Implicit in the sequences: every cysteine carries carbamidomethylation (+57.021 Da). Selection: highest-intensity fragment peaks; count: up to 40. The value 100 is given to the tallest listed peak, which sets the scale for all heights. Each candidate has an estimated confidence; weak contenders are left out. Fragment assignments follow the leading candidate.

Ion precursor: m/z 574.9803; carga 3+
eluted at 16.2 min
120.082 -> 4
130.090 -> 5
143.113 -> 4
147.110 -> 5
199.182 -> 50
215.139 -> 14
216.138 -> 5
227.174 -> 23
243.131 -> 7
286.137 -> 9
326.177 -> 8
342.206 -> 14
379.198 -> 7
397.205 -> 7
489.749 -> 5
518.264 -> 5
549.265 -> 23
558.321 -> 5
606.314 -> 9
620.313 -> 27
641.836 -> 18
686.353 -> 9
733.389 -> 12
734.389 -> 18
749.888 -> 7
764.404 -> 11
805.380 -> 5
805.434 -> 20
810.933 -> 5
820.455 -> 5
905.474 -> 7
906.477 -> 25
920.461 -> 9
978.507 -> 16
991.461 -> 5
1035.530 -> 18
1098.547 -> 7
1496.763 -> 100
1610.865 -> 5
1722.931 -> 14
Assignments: y1 +K 147.110, y8 820.455, y10 +DY 1098.547, y11(2+) +I 606.314, y12(2+) +A 641.836, y14 +DV 1496.763, y15(2+) +I 805.434, b2 +LI 227.174, b3 +D 342.206, y2-H2O 216.138, a2 199.182, parent 1722.931
Likeliest peptide: LIDVAIDYAKDKGSSK
Match probability: 99%
Elemental formula: C76H127N19O26 | Calculated mass: 1721.9200 Da | Share of listed intensity explained: 49% | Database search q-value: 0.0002

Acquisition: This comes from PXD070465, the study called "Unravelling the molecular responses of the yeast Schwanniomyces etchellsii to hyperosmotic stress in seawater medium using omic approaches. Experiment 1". Conditions of this sample: organism: Schwanniomyces etchellsii; strain: CECT 11406; material: yeast cells. The peptides come from proteins digested with trypsin. Instrument = TripleTOF 6600+.